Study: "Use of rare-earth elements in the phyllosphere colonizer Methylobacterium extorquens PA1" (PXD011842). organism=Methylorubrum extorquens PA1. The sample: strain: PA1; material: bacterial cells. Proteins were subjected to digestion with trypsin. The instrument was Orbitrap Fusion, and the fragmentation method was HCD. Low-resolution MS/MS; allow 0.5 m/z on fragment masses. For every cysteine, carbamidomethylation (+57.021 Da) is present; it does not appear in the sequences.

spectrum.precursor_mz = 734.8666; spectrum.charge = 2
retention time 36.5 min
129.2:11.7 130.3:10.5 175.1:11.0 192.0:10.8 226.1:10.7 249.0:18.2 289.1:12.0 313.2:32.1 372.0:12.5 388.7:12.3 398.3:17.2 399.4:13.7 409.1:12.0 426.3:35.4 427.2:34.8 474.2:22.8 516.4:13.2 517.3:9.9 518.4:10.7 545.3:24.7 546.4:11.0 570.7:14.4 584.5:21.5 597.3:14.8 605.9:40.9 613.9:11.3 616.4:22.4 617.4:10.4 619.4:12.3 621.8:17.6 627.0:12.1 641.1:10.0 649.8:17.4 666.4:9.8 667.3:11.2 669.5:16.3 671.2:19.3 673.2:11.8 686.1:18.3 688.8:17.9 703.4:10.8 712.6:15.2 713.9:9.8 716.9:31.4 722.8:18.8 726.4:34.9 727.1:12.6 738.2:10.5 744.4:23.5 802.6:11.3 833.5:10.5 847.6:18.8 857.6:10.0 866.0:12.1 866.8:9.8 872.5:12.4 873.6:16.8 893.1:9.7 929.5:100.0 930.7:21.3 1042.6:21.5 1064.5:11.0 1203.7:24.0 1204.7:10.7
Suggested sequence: [Carbamyl]-ASGPAIGQQAAGQNR
Assignment confidence: 0.85
Could also be: another sequence or form, probability 0.15
Modifications: carbamylation on the N-terminus; Calculated monoisotopic mass: 1467.7179 Da; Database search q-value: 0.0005; Protein's organism: Methylorubrum extorquens; Residues whose order the peaks leave open: A1-G3, P4-A5, G12-Q13
Peak labels: 175.1 y1 | 289.1 y2 | 409.1 b5-H2O | 474.2 y4 | 545.3 y5 | 546.4 y5 isotope | 597.3 b7 | 605.9 y12^2 | 616.4 y6 | 617.4 y6 isotope | 744.4 y7 | 872.5 y8 | 929.5 y9 | 930.7 y9 isotope | 1042.6 y10